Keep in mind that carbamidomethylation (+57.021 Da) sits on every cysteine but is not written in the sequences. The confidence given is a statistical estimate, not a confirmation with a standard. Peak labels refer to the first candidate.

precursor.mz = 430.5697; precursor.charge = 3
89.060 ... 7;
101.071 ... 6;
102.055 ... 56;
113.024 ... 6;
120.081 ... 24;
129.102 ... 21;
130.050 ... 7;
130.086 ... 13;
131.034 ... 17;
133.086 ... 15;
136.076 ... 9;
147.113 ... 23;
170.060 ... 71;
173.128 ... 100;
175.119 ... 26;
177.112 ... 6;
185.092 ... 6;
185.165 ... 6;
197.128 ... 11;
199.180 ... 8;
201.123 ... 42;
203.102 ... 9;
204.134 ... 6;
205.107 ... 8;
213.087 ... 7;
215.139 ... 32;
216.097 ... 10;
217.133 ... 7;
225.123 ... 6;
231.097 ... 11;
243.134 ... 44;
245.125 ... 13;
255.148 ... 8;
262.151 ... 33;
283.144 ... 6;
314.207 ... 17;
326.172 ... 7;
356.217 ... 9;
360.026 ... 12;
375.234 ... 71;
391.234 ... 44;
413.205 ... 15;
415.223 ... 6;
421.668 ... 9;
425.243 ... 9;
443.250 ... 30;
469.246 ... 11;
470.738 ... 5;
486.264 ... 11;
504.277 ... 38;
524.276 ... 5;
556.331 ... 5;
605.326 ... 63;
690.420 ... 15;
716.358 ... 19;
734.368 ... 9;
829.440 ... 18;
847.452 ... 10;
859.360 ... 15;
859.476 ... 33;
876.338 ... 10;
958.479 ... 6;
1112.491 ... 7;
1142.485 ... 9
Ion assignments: 102.055 imm E, 173.128 a2, 175.119 y1, 201.123 b2, 203.102 internal ET-28, 213.087 internal ET-18, 215.139 internal LE-28, 225.123 internal LE-18, 231.097 internal ET, 243.134 internal LE, 245.125 y2-17, 262.151 y2, 314.207 b3, 326.172 y8^3+, 356.217 internal LEL, 375.234 y3, 415.223 y7-18^2+, 425.243 b4-18, 443.250 b4, 486.264 y4-18, 504.277 y4, 556.331 b5, 605.326 y5, 716.358 y6-18, 734.368 y6, 829.440 y7-18, 847.452 y7, 958.479 y8-18
Possible identities:
1. TVLELETELSR (99%)
Elemental formula: C55H96N14O21
Monoisotopic mass: 1288.6874 Da
Precursor error: -0.1 ppm
Cleavages seen: 9 of 10
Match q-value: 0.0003
Residues whose order the peaks leave open: T1-V2

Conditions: Sample organism: Arabidopsis thaliana. Roots labeled with 150 µM biotin for 1 h; streptavidin bead enrichment of biotinylated proteins, SDS-PAGE in-gel trypsin digest, C18 StageTip cleanup; nanoLC-MS/MS on Q Exactive HF, DDA top10 HCD. Conditions of this sample: strain: Col-0; material: root; treatment: biotin 150 µM, 1 h; extract: streptavidin pull-down of biotinylated proteins. The proteins were cleaved with trypsin. Mass spectrometer used: Q Exactive HF. The peak lists were processed by MaxQuant, which moves fragments of known charge to their 1+ m/z.